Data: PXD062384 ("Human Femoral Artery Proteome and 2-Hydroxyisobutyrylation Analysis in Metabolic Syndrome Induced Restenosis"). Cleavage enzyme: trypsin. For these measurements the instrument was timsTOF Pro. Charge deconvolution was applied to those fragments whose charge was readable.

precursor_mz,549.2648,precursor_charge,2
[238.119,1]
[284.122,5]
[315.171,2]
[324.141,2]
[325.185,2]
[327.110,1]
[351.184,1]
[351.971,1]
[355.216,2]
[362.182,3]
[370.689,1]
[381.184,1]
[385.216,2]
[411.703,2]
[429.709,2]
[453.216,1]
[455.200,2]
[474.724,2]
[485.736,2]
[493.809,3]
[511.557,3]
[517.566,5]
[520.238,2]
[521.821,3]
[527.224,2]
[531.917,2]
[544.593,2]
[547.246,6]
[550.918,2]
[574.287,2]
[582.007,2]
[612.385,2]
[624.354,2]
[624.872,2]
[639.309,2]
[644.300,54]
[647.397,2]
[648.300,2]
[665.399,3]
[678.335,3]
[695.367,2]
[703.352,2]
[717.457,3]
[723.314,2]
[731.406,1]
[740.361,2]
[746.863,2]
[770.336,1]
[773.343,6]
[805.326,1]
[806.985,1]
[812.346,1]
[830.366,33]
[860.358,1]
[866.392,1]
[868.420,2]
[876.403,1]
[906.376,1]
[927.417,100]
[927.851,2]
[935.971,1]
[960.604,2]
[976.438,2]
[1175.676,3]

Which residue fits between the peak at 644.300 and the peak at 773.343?
Taking the difference yields 129.043, in agreement with glutamate (E), residue mass 129.043.

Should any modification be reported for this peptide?
No, there is none to report.

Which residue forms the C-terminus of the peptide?
R, that is, arginine.

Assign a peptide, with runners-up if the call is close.
GIPGEPGEEGR (99%)

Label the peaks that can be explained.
{"284.122": "internal-PGE", "325.185": "b4", "455.200": "y9-H2O^2", "547.246": "y5", "644.300": "y6", "773.343": "y7", "812.346": "y8-H2O", "830.366": "y8", "866.392": "b9", "927.417": "y9"}

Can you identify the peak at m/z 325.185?
The ion b4 gives the peak at m/z 325.185; it corresponds to the first 4 residues (GIPG), charge 1+.

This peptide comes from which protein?
Complement C1q subcomponent subunit C (C1QC, P02747), residues 103 to 113.

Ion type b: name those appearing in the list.
b4 and b9.